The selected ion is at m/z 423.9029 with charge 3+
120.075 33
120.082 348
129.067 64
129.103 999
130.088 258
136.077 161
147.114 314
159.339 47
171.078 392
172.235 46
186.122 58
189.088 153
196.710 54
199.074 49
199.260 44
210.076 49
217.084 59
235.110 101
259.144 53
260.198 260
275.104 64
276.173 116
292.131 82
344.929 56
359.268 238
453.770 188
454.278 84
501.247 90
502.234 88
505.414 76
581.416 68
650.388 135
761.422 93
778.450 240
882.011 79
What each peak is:
mz,ion
120.082,imm. F
129.103,y1-H2O
130.088,y1-NH3
136.077,imm. Y
147.114,y1
189.088,a2
199.074,b2-H2O
217.084,b2
260.198,y2
276.173,internal FK
292.131,internal QY
359.268,y3
453.770,y7²⁺
650.388,y5
761.422,y6-NH3
778.450,y6
Candidates, best first:
#1 TDFKQYQVLK [confident]
Modified residues: none
Share of listed intensity explained: 70%
Backbone bonds with an ion: 7 of 9
From protein: Pre-mRNA-processing-splicing factor 8 (PRPF8, Q6P2Q9)
Protein's organism: Homo sapiens
Order not fixed by the main ion series: T1-D2, Y6-Q7

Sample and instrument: Material from Homo sapiens was analysed. Proteolytic enzyme: trypsin. For these spectra the fragmentation method was HCD.